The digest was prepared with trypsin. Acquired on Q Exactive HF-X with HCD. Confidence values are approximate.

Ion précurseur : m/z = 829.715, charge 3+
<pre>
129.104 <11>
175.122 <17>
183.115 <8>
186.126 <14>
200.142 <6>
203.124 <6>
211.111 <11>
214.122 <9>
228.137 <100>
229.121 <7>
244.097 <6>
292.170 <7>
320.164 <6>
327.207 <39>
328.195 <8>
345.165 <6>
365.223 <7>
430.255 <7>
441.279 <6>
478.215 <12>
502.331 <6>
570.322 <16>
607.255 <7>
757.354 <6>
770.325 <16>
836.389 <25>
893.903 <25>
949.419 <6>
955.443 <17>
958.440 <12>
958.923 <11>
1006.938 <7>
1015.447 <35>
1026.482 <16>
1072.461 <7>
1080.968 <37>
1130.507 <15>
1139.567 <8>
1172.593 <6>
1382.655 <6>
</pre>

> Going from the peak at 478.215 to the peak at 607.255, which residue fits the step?
Delta = 129.040; match: glutamate (E) (residue mass 129.043).

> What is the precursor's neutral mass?
From (m/z − 1.00728) × 3 we get 2486.123 Da.

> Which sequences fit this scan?
INVMNEDGTMNELAGKYEGMDR
Estimated confidence: 99%
Other possibilities: none in contention

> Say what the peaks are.
175.122,y1
186.126,internal GK
200.142,a2
211.111,b2-NH3
214.122,internal NV
228.137,b2
244.097,internal NE
292.170,internal KY
327.207,b3
345.165,internal NVM
478.215,y4
607.255,y5
757.354,y13^2
770.325,y6
836.389,y15^2
893.903,y16^2
949.419,y17-H2O^2
955.443,y8
1006.938,y18-NH3^2
1015.447,y18^2
1026.482,y9
1072.461,y19-NH3^2
1080.968,y19^2
1130.507,y20^2
1139.567,y10
1382.655,y12

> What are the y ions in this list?
y1, y4, y5, y6, y8, y9, y10, y12, y13, y15, y16, y18, y19 and y20.